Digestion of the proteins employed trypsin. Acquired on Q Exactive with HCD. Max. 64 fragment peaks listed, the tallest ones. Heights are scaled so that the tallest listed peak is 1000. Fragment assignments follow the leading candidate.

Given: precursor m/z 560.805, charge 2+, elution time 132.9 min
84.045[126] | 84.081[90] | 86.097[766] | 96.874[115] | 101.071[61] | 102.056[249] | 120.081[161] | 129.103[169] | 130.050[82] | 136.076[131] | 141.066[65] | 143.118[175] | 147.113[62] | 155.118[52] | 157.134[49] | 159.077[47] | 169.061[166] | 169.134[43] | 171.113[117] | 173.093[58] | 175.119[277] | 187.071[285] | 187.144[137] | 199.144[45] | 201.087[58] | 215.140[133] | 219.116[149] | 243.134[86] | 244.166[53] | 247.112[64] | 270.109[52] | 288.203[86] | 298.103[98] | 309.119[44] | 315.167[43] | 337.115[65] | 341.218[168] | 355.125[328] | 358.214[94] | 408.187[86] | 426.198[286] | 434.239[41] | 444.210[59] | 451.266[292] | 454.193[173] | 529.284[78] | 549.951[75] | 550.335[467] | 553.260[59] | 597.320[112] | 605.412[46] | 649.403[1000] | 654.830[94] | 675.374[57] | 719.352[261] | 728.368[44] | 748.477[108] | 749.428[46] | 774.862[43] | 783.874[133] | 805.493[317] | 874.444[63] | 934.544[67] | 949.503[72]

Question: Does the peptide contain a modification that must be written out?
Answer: No, none.

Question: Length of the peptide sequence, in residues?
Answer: Residue count: 10.

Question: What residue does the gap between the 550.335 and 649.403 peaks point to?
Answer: Taking the difference yields 99.068, in agreement with valine (V), residue mass 99.068.

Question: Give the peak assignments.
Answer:
175.119	y1+
288.203	y2+
451.266	y3+
550.335	y4+
649.403	y5+
748.477	y6+
805.493	y7+
934.544	y8+
187.071	b2+
434.239	y3-NH3+
169.061	b2-H2O+
298.103	b3-H2O+
355.125	b4-H2O+
454.193	b5-H2O+
553.260	b6-H2O+
102.056	a1+
159.077	a2+
199.144	int. VV
84.045	E-H2O immonium
86.097	L/I immonium
136.076	Y immonium

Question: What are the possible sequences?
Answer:
#1 EGEGVVVYLR	99%